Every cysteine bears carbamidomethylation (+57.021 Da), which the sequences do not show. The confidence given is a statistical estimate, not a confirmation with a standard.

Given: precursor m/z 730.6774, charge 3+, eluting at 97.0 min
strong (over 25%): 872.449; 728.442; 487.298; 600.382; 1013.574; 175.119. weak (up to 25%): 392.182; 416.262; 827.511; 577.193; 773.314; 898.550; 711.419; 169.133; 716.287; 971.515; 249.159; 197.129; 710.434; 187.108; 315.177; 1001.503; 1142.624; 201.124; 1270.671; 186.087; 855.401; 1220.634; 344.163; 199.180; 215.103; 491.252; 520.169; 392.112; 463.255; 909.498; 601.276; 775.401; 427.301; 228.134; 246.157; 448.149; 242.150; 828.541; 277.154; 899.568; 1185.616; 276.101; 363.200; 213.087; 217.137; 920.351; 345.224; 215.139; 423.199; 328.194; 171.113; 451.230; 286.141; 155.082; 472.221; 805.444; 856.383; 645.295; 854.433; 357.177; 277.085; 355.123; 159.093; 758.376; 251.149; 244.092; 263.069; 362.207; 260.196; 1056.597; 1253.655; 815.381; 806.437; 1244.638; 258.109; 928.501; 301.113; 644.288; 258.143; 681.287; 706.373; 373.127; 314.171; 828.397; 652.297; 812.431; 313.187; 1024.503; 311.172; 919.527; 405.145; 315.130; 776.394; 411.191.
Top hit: NADM[Oxidation]EPVM[Oxidation]QEDAVQIAAVAR
Chance of being right: 99%
Competing matches: none in contention
Modifications: oxidation on M4 and oxidation on M8
Formula: C89H148N26O34S2
Error: +0.5 ppm
Intensity explained: 52%
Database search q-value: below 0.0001
Observed mass: 2189.010 Da
Order taken from the database: N1-A2, P6-V7
Annotated peaks:
- 175.119: y1
- 246.157: y2
- 345.224: y3
- 416.262: y4
- 487.298: y5
- 600.382: y6
- 728.442: y7
- 827.511: y8
- 898.550: y9
- 1013.574: y10
- 1142.624: y11
- 1270.671: y12
- 186.087: b2
- 301.113: b3
- 448.149: b4
- 577.193: b5
- 773.314: b7
- 920.351: b8
- 711.419: y7-17
- 1253.655: y12-17
- 169.133: int(PV-28)
- 171.113: int(AV)
- 197.129: int(PV)
- 228.134: int(VQ)
- 242.150: int(QI)
- 258.109: int(QE)
- 263.069: int(DM[Oxidation])
- 276.101: int(M[Oxidation]Q)
- 277.085: int(M[Oxidation]E)
- 286.141: int(DAV)
- 313.187: int(QIA)
- 344.163: int(PVM[Oxidation])
- 392.112: int(DM[Oxidation]E)
- 405.145: int(M[Oxidation]QE)
- 472.221: int(PVM[Oxidation]Q)
- 520.169: int(M[Oxidation]QED)

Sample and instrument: Source organism: Schistosoma mansoni. Protein digestion was performed with trypsin.